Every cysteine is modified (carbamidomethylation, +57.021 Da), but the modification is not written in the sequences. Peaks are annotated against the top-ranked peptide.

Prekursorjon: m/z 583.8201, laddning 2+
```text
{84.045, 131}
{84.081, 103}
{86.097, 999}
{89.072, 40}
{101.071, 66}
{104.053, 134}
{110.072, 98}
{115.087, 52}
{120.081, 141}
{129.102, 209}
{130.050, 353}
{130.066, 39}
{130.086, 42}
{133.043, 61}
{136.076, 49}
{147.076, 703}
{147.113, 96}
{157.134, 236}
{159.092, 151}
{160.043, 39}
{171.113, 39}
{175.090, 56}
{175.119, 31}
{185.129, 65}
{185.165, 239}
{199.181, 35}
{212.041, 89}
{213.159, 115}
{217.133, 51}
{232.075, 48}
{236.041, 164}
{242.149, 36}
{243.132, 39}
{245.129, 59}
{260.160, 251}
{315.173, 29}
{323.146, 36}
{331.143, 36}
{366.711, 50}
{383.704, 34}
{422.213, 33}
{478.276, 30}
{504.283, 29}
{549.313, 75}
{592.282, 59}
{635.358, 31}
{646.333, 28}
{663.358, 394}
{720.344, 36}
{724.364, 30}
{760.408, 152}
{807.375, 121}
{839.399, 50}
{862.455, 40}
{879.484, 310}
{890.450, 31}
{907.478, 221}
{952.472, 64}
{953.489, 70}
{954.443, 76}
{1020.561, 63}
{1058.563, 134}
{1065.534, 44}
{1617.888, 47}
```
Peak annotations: 84.045: Imm-Q-NH3, 86.097: Imm-L/I, 101.071: Imm-Q, 110.072: Imm-H, 120.081: Imm-F, 130.050: y1-NH3, 147.076: y1, 217.133: PF-CO internal, 242.149: b2, 243.132: y2-NH3, 245.129: PF internal, 260.160: y2, 323.146: HAN internal, 422.213: VHAN internal, 478.276: b4, 504.283: y4, 549.313: b5, 635.358: a6, 646.333: b6-NH3, 663.358: b6, 760.408: b7, 879.484: a8, 890.450: b8-NH3, 907.478: b8, 1020.561: b9
What it could be:
  IQVHANPFLQ - confident, 99%
Modified residues: none
Molecular formula: C54H83N15O14
Theoretical neutral mass: 1165.6244 Da
Precursor mass error: +1.1 ppm
Intensity explained: 59%
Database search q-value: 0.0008
Protein match: Vitellogenin (NEMVEDRAFT_v1g205229, A7S177)
Organism: Nematostella vectensis
Neutral mass: 1165.626 Da
Order not fixed by the main ion series: I1-Q2, V3-H4

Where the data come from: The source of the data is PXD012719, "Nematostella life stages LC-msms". Species: Nematostella vectensis. Proteins were cut into peptides with trypsin. Analysis was carried out on Q Exactive. Where isotope peaks gave a fragment's charge, it was converted to its singly charged m/z.